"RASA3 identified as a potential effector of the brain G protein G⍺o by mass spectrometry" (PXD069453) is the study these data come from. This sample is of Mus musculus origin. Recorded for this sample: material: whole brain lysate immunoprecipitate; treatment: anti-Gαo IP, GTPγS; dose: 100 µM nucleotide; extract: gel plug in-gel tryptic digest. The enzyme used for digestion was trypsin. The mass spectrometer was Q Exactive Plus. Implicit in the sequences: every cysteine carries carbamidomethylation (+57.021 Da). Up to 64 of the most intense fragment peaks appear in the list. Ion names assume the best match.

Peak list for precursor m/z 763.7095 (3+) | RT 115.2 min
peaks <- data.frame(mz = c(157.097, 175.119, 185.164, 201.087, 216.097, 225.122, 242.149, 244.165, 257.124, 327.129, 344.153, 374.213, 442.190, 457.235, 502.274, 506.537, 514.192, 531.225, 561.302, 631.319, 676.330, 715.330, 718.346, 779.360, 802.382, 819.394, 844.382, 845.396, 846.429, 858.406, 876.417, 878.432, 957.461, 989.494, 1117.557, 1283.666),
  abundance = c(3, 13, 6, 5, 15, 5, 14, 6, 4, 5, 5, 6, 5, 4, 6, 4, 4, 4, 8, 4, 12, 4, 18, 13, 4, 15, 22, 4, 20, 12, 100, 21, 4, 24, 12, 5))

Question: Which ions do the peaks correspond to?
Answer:
175.119 → y_1 +R
374.213 → y_3 +AQ
502.274 → y_4 +Q
631.319 → y_5 +E
718.346 → y_6 +S
819.394 → y_7 +T
876.417 → y_8 +G
989.494 → y_9 +L
1117.557 → y_10 +Q
242.149 → b_2 +LQ
531.225 → b_4 +EC
715.330 → b_6 +IA
844.382 → b_7 +E
957.461 → b_8 +L
802.382 → y_7-NH3
858.406 → y_8-H2O
225.122 → b_2-NH3
514.192 → b_4-NH3
201.087 → int(AE)
216.097 → int(SQ)
257.124 → int(QQ)
344.153 → int(SQQ)

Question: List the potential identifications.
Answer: LQECIAELSQQLGTSEQAQR (high)

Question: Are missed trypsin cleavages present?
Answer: None.

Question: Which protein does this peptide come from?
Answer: Myosin phosphatase Rho-interacting protein (Q8C8T6), residues 838 to 857; number of other genes with the same peptide: 1.